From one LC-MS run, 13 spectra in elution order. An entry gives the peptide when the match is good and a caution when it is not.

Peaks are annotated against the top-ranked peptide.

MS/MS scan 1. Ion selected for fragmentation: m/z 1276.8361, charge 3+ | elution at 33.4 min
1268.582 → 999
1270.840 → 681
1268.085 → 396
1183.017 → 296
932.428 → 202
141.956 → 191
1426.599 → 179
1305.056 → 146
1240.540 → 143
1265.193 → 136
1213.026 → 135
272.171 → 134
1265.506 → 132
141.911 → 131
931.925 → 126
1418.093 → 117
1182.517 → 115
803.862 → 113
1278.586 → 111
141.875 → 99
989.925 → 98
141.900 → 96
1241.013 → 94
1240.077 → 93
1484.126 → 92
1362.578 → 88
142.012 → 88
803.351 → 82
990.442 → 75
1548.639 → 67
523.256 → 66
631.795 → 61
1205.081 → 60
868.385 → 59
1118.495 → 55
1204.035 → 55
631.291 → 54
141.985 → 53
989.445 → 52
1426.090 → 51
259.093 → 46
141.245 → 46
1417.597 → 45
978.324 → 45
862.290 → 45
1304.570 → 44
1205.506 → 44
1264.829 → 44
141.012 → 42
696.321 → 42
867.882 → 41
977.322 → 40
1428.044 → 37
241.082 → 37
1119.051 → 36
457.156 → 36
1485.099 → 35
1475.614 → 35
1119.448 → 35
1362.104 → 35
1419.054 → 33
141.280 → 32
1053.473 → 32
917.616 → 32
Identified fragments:
- 272.171: y2 +PR
- 523.256: y9 2+
- 631.291: y11 2+ +SE
- 803.862: y14 2+ +SQ[+0.9840]E
- 868.385: y15 2+ +E
- 932.428: y16 2+ +K
- 989.925: y17 2+ +D
- 1118.495: y19 2+ +EQ
- 1183.017: y20 2+ +E
- 1240.540: y21 2+ +D
- 1305.056: y22 2+ +E
- 1362.578: y23 2+ +D
- 1426.599: y24 2+ +Q
- 1484.126: y25 2+ +D
- 1548.639: y26 2+ +E
- 862.290: b7
- 977.322: b8 +D
- 1417.597: y24-H2O 2+
- 1418.093: y24-NH3 2+
- 1475.614: y25-NH3 2+
- 457.156: b4-H2O
- 1270.840: precursor-H2O 3+
- 631.795: y11 2+ iso1
- 978.324: b8 iso1
Top candidate: ESEEEEEDQDEDEEQDKESQ[+0.9840]ESEGSESQREPR - 40%; alternatively ESEEEEEDQDEDEEQDKESQESEGSESQ[+0.9840]REPR - 30%; alternatively none of these - 30%
The peaks do not settle the modification site.

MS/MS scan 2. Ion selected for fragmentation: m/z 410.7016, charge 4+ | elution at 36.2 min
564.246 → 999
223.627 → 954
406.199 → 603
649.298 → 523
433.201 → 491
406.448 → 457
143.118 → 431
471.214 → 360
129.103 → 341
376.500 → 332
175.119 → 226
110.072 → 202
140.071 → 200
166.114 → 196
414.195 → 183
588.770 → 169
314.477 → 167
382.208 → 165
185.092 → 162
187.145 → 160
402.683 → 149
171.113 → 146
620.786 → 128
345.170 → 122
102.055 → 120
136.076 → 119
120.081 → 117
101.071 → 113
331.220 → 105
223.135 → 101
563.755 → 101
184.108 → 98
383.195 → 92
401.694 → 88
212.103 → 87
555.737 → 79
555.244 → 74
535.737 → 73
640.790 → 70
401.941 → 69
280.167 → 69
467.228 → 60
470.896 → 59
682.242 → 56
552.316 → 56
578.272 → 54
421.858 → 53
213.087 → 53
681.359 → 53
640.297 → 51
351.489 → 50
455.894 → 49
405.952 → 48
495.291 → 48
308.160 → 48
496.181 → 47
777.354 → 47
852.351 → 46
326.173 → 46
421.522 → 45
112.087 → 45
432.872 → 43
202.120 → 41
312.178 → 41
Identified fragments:
- 175.119: y1 +R
- 331.220: y2 +R
- 166.114: y2 2+
- 223.627: y3 2+ +N[+0.9840]
- 345.170: y5 2+ +QD
- 402.683: y6 2+ +D
- 471.214: y7 2+ +H
- 314.477: y7 3+
- 535.737: y8 2+ +E
- 564.246: y9 2+ +G
- 376.500: y9 3+
- 620.786: y10 2+ +L
- 414.195: y10 3+
- 649.298: y11 2+ +G
- 433.201: y11 3+
- 470.896: y12 3+ +L
- 555.244: y9-H2O 2+
- 555.737: y9-NH3 2+
- 640.297: y11-H2O 2+
- 640.790: y11-NH3 2+
- 212.103: b2-H2O
- 213.087: b2-NH3
- 326.173: b3-NH3
- 382.208: b4-H2O
- 383.195: b4-NH3
- 495.291: b5-H2O
- 552.316: b6-H2O
- 681.359: b7-H2O
- 467.228: b9-H2O 2+
- 588.770: b11-H2O 2+
- 101.071: a1
- 202.120: a2
- 406.199: precursor-H2O 4+
- 406.448: precursor-NH3 4+
- 143.118: int. LG-CO
- 171.113: int. LG
- 496.181: int. HDQD
- 102.055: immonium E
- 110.072: immonium H
- 112.087: immonium R-NH3
Top candidate: QTLGLGEHDQDN[+0.9840]RR - 98%
PTMs: deamidation on N12
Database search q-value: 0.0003

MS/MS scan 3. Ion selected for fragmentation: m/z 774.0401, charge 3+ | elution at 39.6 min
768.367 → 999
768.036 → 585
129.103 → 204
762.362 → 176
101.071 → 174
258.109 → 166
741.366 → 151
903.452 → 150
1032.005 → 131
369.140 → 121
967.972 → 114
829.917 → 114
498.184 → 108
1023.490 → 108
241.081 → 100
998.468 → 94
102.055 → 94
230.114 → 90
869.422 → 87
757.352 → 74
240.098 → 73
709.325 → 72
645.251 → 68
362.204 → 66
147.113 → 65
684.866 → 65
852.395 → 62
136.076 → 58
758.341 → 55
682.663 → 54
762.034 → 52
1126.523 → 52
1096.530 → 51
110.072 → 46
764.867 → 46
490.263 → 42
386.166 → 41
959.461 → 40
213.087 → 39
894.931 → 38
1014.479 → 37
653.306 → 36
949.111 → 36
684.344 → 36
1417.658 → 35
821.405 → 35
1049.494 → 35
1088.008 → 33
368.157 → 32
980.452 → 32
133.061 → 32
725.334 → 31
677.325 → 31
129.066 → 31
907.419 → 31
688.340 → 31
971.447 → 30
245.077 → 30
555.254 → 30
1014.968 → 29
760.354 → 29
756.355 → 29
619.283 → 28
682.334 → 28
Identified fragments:
- 147.113: y1 +K
- 362.204: y3 +SQ
- 490.263: y4 +Q
- 684.344: y6 +GH
- 741.366: y7 +G
- 869.422: y8 +Q
- 998.468: y9 +E
- 1126.523: y10 +Q
- 1417.658: y12 +YQ
- 709.325: y12 2+
- 829.917: y14 2+ +LK
- 967.972: y16 2+ +EF
- 1032.005: y17 2+ +Q
- 688.340: y17 3+
- 1096.530: y18 2+ +E
- 258.109: b2 +QE
- 386.166: b3 +Q
- 903.452: b7
- 129.103: y1-H2O
- 852.395: y8-NH3
- 980.452: y9-H2O
- 555.254: y10-NH3 2+
- 619.283: y11-NH3 2+
- 764.867: y13-NH3 2+
- 821.405: y14-NH3 2+
- 894.931: y15-NH3 2+
- 959.461: y16-NH3 2+
- 1023.490: y17-NH3 2+
- 1088.008: y18-NH3 2+
- 240.098: b2-H2O
- 241.081: b2-NH3
- 368.157: b3-H2O
- 369.140: b3-NH3
- 498.184: b4-NH3
- 645.251: b5-NH3
- 757.352: b6-H2O
- 758.341: b6-NH3
- 1049.494: b8-NH3
- 653.306: b10-NH3 2+
- 907.419: b15-NH3 2+
- 971.447: b16-NH3 2+
- 1014.968: b17-NH3 2+
- 101.071: a1
- 230.114: a2
- 768.036: precursor-H2O 3+
- 768.367: precursor-NH3 3+
- 102.055: immonium E
- 110.072: immonium H
- 136.076: immonium Y
Top candidate: QEQEFLKYQQEQGGHQSQK - 99%
PTMs: none
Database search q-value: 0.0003
Cleavage: one end was not made by the enzyme

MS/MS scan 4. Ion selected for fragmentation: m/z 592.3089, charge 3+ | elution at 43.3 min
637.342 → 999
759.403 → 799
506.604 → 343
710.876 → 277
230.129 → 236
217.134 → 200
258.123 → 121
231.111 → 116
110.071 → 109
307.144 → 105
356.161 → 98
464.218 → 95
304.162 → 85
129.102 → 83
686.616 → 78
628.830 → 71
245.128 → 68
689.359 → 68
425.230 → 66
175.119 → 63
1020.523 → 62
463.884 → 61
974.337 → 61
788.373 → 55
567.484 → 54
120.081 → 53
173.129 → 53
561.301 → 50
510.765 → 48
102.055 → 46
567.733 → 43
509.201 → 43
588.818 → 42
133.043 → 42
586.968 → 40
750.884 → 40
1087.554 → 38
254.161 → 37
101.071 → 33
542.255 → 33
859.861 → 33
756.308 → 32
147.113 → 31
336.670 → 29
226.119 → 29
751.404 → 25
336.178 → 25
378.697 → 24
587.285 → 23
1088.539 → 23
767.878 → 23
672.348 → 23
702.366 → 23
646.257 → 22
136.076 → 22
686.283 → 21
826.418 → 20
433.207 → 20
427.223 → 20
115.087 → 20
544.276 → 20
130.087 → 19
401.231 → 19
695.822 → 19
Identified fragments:
- 175.119: y1 +R
- 1088.539: y10
- 102.055: immonium E
Top candidate: TTVVPTSEEDAALSVVR via the M+1 peak - 30%; alternatively none of these - 70%

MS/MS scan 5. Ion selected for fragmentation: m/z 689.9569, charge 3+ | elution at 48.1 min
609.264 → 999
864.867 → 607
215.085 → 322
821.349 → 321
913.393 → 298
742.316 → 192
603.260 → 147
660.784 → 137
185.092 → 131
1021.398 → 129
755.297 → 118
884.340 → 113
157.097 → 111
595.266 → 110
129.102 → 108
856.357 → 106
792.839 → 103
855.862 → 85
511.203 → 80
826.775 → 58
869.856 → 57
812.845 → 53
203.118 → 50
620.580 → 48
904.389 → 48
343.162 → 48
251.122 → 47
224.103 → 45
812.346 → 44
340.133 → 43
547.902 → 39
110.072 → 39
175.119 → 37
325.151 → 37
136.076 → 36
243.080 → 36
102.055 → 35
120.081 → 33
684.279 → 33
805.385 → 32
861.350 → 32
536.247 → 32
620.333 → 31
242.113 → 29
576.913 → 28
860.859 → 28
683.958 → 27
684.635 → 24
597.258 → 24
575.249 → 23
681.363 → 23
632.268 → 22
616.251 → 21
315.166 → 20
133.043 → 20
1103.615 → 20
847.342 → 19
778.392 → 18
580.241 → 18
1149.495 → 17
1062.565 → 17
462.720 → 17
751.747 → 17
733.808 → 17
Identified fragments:
- 175.119: y1 +R
- 595.266: y4 +PC[+57.0215]Y
- 755.297: y5 +C[+57.0215]
- 884.340: y6 +E
- 1021.398: y7 +H
- 511.203: y7 2+
- 1149.495: y8 +K
- 575.249: y8 2+
- 632.268: y9 2+ +N
- 660.784: y10 2+ +G
- 742.316: y11 2+ +Y
- 792.839: y12 2+ +T
- 821.349: y13 2+ +G
- 864.867: y14 2+ +S
- 576.913: y14 3+
- 913.393: y15 2+ +P
- 609.264: y15 3+
- 243.080: b2 +C[+39.9949]V
- 340.133: b3 +P
- 733.808: y11-NH3 2+
- 812.346: y13-H2O 2+
- 855.862: y14-H2O 2+
- 856.357: y14-NH3 2+
- 904.389: y15-H2O 2+
- 215.085: a2
- 684.279: precursor-NH3 3+
- 157.097: int. PS-CO
- 185.092: int. PS
- 224.103: int. PSG-H2O
- 242.113: int. PSG
- 343.162: int. PSGT
- 102.055: immonium E
- 110.072: immonium H
- 133.043: immonium C(cam)
- 136.076: immonium Y
- 812.845: y13-H2O 2+ iso1
Top candidate: C[+39.9949]VPSGTYGNKHEC[+57.0215]PC[+57.0215]YR - 75%; alternatively none of these - 25%

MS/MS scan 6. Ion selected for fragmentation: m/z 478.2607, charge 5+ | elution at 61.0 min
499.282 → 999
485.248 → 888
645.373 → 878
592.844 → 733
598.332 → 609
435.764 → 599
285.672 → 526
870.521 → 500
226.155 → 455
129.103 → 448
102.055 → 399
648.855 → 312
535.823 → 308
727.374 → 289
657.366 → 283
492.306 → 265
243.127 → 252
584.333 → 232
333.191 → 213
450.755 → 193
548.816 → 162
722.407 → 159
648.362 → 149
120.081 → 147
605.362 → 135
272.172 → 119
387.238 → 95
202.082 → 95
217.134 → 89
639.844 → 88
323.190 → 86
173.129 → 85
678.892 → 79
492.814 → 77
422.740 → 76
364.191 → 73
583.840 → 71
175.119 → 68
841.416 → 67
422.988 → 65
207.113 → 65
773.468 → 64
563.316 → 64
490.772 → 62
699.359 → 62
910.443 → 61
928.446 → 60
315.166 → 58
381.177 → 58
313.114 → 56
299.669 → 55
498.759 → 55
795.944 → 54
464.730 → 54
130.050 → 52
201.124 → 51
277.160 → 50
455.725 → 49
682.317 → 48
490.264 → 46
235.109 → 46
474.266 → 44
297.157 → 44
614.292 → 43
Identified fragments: nothing assigned
Top candidate: none found

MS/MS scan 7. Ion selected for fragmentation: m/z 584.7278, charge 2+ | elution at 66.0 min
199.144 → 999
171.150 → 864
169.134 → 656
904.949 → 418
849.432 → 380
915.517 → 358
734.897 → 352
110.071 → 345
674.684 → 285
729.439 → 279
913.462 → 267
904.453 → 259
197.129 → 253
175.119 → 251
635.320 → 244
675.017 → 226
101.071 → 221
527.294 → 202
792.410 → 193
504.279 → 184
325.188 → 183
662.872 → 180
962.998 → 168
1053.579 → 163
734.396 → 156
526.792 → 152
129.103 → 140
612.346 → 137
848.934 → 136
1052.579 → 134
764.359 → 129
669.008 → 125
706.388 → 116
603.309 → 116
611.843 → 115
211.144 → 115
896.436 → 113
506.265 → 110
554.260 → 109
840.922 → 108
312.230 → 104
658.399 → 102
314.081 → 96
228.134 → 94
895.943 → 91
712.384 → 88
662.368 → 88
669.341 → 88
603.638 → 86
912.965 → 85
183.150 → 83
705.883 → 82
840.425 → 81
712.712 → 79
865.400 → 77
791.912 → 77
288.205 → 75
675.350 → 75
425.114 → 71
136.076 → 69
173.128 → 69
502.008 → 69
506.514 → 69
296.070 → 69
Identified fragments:
- 175.119: y1 +R
- 288.205: y2 +L
- 504.279: y4 +SE
- 635.320: y5 +M
- 764.359: y6 +E
- 865.400: y7 +T
Top candidate: C[+39.9949]C[+57.0215]TEMSELR - 40%; alternatively none of these - 60%

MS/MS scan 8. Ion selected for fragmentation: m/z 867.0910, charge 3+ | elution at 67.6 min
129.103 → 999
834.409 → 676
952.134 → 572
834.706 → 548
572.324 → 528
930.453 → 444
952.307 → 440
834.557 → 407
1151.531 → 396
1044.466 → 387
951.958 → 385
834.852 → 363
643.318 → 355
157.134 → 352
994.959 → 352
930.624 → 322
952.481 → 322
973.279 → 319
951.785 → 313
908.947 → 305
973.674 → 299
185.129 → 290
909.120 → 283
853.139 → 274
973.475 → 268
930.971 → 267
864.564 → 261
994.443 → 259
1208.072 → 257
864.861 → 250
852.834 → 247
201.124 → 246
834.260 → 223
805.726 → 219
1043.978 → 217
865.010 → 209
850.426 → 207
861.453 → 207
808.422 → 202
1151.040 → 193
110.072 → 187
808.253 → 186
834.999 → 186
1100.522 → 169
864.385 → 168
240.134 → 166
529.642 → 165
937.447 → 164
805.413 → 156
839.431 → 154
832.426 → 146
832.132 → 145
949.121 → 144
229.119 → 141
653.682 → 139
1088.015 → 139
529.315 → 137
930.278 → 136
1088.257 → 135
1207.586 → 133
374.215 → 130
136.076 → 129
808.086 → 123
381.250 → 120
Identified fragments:
- 374.215: y3 +AQR
- 643.318: y6 +PGD
- 994.443: y17 2+
- 1043.978: y18 2+ +V
- 1100.522: y19 2+ +L
- 1151.040: y20 2+ +T
- 1207.586: y21 2+ +L
- 185.129: b2 +AI
- 381.250: b4-H2O
- 157.134: a2
- 110.072: immonium H
- 136.076: immonium Y
Top candidate: AILTLVN[+0.9840]NDDRDSYNLHPGDAQR via the M+1 peak - 30%; alternatively AILTLVNN[+0.9840]DDRDSYNLHPGDAQR via the M+1 peak - 15%; alternatively none of these - 55%

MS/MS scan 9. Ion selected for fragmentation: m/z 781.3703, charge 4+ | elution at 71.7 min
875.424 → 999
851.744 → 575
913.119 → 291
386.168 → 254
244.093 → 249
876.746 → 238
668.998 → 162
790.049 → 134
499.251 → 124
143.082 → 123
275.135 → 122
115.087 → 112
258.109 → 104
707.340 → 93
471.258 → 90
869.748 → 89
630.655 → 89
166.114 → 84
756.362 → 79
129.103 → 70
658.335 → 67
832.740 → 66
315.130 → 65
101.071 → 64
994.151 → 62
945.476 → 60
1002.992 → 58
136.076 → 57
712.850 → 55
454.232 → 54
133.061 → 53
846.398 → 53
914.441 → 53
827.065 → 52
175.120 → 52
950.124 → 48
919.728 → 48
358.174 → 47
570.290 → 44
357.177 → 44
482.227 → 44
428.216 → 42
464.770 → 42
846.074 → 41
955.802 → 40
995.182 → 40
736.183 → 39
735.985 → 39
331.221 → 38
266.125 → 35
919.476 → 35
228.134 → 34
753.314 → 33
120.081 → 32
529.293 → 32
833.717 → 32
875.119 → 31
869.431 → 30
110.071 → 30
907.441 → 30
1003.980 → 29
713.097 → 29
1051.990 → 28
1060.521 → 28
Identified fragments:
- 175.120: y1 +R
- 331.221: y2 +R
- 166.114: y2 2+
- 464.770: y8 2+
- 529.293: y9 2+ +E
- 658.335: y11 2+ +EE
- 945.476: y16 2+
- 630.655: y16 3+
- 1002.992: y17 2+ +D
- 668.998: y17 3+
- 707.340: y18 3+ +N[+0.9840]
- 756.362: y19 3+ +F
- 790.049: y20 3+ +T
- 832.740: y21 3+ +Q
- 851.744: y22 3+ +G
- 875.424: y23 3+ +A
- 913.119: y24 3+ +I
- 955.802: y25 3+ +Q
- 994.151: y26 3+ +D
- 143.082: b2 +AA
- 258.109: b3 +D
- 386.168: b4 +Q
- 499.251: b5 +I
- 570.290: b6 +A
- 1051.990: y18-NH3 2+
- 482.227: b5-NH3
- 115.087: a2
- 358.174: a4
- 471.258: a5
- 244.093: int. DQ
- 315.130: int. ADQ
- 357.177: int. DQI
- 428.216: int. ADQI
- 101.071: immonium Q
- 120.081: immonium F
Top candidate: AADQIAGQTFN[+0.9840]DVGRFDEEEGVVNVERR - 60%; alternatively AADQIAGQ[+0.9840]TFNDVGRFDEEEGVVNVERR - 20%; alternatively AADQIAGQTFNDVGRFDEEEGVVNVERR via the M+1 peak - 10%; alternatively none of these - 10%

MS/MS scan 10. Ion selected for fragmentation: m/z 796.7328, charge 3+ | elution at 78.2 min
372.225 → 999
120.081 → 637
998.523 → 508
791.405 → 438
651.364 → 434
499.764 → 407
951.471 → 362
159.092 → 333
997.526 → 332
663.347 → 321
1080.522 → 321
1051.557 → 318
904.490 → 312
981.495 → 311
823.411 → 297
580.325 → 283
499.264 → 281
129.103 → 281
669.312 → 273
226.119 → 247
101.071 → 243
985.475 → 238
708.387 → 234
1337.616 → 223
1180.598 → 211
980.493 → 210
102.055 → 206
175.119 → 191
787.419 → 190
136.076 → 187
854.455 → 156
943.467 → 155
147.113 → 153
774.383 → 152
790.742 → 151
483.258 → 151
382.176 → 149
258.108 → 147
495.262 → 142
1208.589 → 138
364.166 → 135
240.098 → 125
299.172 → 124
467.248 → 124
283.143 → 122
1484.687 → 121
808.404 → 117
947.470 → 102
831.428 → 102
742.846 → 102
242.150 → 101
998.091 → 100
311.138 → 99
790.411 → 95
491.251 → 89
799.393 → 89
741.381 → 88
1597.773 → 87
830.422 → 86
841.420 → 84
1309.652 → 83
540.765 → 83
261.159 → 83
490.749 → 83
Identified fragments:
- 147.113: y1 +K
- 372.225: y3 +PQ
- 663.347: y5 +YQ
- 791.405: y6 +Q
- 904.490: y7 +L
- 1051.557: y8 +F
- 1180.598: y9 +E
- 467.248: b3 +RFY
- 580.325: b4 +L
- 651.364: b5 +A
- 708.387: b6 +G
- 823.411: b7 +N[+0.9840]
- 951.471: b8 +Q
- 1080.522: b9 +E
- 540.765: b9 2+
- 1337.616: b11 +QE
- 669.312: b11 2+
- 1484.687: b12 +F
- 742.846: b12 2+
- 1597.773: b13 +L
- 799.393: b13 2+
- 129.103: y1-H2O
- 483.258: y4-NH3
- 774.383: y6-NH3
- 226.119: int. QP
- 240.098: int. QE-H2O
- 242.150: int. LQ
- 258.108: int. QE
- 261.159: int. FL
- 283.143: int. FY-CO
- 311.138: int. FY
- 495.262: int. FYLA
- 101.071: immonium Q
- 102.055: immonium E
- 120.081: immonium F
- 136.076: immonium Y
Top candidate: RFYLAGN[+0.9840]QEQEFLQYQPQK - 98%
PTMs: deamidation on N7
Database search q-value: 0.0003

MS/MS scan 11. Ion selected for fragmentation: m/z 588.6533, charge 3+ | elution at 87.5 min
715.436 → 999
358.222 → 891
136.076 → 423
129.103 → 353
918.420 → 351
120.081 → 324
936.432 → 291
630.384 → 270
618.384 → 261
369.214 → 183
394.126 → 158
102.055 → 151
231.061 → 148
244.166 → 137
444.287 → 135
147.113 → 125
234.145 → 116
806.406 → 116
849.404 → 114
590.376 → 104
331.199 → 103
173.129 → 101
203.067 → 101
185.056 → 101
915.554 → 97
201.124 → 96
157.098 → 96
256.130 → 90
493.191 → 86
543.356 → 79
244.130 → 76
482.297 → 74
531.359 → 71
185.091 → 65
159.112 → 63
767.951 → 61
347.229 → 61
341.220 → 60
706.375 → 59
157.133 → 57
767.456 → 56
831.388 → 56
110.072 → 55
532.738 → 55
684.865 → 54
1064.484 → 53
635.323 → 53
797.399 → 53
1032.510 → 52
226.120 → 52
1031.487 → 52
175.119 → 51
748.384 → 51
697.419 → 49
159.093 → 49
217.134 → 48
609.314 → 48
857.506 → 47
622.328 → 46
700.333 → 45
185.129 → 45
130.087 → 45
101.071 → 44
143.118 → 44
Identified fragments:
- 147.113: y1 +K
- 234.145: y2 +S
- 347.229: y3 +I
- 618.384: y6 +SAL
- 715.436: y7 +P
- 358.222: y7 2+
- 915.554: y9 +SI
- 767.456: y14 2+
- 231.061: b2 +DD
- 394.126: b3 +Y
- 493.191: b4 +V
- 849.404: b7 +DKI
- 936.432: b8 +S
- 129.103: y1-H2O
- 130.087: y1-NH3
- 697.419: y7-H2O
- 831.388: b7-H2O
- 918.420: b8-H2O
- 203.067: a2
- 157.098: int. PS-CO
- 157.133: int. AL-CO
- 173.129: int. IS-CO
- 185.091: int. PS
- 185.129: int. AL
- 201.124: int. IS
- 244.130: int. DK
- 256.130: int. PSA
- 369.214: int. IPSA
- 482.297: int. PSALI
- 136.076: immonium Y
- 767.951: y14 2+ iso1
Top candidate: DDYVDKISIPSALISK - 99%
PTMs: none
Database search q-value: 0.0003
Cleavage: one end was not made by the enzyme

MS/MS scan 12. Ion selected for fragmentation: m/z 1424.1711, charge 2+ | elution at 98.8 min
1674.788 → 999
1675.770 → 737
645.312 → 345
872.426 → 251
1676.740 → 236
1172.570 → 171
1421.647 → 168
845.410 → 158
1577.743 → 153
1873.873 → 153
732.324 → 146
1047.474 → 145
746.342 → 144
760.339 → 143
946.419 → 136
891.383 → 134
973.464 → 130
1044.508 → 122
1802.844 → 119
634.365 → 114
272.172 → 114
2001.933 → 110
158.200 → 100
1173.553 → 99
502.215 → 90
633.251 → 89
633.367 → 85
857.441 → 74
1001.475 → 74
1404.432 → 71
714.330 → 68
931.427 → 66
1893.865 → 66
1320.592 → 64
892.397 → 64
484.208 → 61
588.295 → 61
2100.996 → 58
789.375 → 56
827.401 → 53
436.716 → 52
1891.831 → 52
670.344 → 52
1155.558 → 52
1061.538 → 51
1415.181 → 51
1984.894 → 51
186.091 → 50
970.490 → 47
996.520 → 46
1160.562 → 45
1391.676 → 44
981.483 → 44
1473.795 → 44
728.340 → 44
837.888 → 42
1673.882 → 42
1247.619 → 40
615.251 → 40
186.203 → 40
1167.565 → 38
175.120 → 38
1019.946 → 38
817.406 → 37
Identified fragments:
- 175.120: y1 +R
- 272.172: y2 +P
- 588.295: y5 +GMQ
- 645.312: y6 +G
- 760.339: y7 +N[+0.9840]
- 891.383: y8 +M
- 1047.474: y10 +GV
- 1160.562: y11 +L
- 1320.592: y12 +C[+57.0215]
- 1421.647: y13 +T
- 1577.743: y15 +GV
- 789.375: y15 2+
- 1674.788: y16 +P
- 837.888: y16 2+
- 1802.844: y17 +Q
- 1873.873: y18 +A
- 2001.933: y19 +Q
- 1001.475: y19 2+
- 2100.996: y20 +V
- 502.215: b5
- 746.342: b7 +LM
- 845.410: b8 +V
- 973.464: b9 +Q
- 1044.508: b10 +A
- 1172.570: b11 +Q
- 1984.894: y19-NH3
- 484.208: b5-H2O
- 728.340: b7-H2O
- 827.401: b8-H2O
- 1155.558: b11-NH3
- 1415.181: precursor-NH3 2+
Top candidate: ISGEDLMVQAQPGVTC[+57.0215]LGVMN[+0.9840]GGMQPR via the M+1 peak - 90%
PTMs: carbamidomethylation on C16 and deamidation on N21

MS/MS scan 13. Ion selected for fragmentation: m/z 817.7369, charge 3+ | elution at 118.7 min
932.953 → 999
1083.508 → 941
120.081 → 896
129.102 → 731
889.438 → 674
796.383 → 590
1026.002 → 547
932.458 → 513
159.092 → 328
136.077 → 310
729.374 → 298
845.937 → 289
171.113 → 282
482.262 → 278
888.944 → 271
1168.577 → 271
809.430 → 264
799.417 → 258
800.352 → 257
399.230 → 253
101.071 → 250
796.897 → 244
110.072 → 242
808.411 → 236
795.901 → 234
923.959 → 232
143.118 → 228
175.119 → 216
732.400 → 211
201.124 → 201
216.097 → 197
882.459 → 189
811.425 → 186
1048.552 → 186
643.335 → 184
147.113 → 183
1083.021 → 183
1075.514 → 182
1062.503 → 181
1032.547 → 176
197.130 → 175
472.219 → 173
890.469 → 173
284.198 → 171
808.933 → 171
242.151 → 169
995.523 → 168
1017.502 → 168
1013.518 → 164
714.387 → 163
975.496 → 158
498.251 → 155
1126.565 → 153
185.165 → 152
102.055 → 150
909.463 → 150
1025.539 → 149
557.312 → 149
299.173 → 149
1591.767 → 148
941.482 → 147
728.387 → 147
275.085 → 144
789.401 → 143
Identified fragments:
- 147.113: y1 +K
- 482.262: y4 +SFT
- 809.430: y7 +VLD
- 795.901: y14 2+
- 888.944: y16 2+ +SV
- 932.458: y17 2+ +S
- 1083.021: y19 2+ +DW
- 171.113: b2 +LG
- 284.198: b3 +I
- 399.230: b4 +D
- 129.102: y1-H2O
- 143.118: a2
- 472.219: int. GIDW
- 102.055: immonium E
- 110.072: immonium H
- 120.081: immonium F
- 159.092: immonium W
- 889.438: y16 2+ iso1
- 932.953: y17 2+ iso1
Top candidate: LGIDWSSVGSELEHEVLDSFTK via the M+3 peak - 90%
PTMs: none
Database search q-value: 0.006

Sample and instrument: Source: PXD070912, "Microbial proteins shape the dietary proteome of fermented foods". Bead-beating lysis in 5% SDS, S-Trap digestion with trypsin, 1 µg peptides on 75 cm PepMap C18 nanoLC, 140 min gradient, Orbitrap Exploris 480 DDA top-15. Recorded for this sample: material: tempeh; extract: SDS lysate, S-Trap tryptic peptides. The enzyme used for digestion was trypsin. Data were collected with HCD fragmentation on Orbitrap Exploris 480.